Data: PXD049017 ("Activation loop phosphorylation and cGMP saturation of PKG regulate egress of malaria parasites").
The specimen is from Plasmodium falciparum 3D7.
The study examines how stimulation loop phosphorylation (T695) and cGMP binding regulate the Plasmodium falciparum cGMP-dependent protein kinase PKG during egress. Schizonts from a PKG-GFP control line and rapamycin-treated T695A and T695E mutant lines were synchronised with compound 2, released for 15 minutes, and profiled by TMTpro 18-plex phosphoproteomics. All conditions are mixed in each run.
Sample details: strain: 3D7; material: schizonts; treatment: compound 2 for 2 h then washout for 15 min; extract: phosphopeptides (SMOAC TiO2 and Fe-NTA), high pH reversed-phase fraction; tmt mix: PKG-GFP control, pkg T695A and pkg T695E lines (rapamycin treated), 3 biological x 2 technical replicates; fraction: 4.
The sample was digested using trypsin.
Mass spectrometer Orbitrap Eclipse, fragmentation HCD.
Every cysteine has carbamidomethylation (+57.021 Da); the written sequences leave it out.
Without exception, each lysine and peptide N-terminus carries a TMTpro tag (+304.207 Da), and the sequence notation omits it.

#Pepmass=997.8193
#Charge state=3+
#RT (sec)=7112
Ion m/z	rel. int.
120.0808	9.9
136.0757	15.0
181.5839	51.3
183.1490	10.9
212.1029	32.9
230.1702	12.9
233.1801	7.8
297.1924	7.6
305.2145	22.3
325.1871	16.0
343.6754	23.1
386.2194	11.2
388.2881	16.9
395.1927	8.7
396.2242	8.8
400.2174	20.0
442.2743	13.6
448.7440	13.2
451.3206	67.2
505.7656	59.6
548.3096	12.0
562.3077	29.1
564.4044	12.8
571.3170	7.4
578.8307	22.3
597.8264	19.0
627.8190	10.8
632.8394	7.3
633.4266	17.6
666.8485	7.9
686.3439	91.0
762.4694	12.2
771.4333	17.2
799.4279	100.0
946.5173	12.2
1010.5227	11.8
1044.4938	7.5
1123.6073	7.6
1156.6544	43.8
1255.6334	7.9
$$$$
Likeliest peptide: HEDIPNIASCVVPLS[Phospho]DES[Phospho]LK
Assignment confidence: 95%
PTMs: phosphorylation on S15 and phosphorylation on S18; Chemical formula: C111[13C]14H207N27[15N]4O46P2S; Mass error: +0.1 ppm; Share of listed intensity explained: 70%; Bonds covered: 10 of 19; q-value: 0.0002
Annotation: b_4 = 799.4279, b_3 = 686.3439, y_1 = 451.3206, b_6++ = 505.7656, internal-PN = 212.1029, b_7++ = 562.3077, b_3++ = 343.6754, intact tag = 305.2145, b_4++ = 400.2174, b_8++ = 597.8264, y_3-H3PO4 = 633.4266, a_4 = 771.4333, internal-IPN = 325.1871, b_1 = 442.2743, b_5++ = 448.7440, y_2 = 564.4044, y_4-H3PO4 = 762.4694, b_6 = 1010.5227, y_8-H3PO4++ = 627.8190, internal-PNIA = 396.2242, b_7 = 1123.6073, y_6-H3PO4 = 1044.4938, b_2 = 571.3170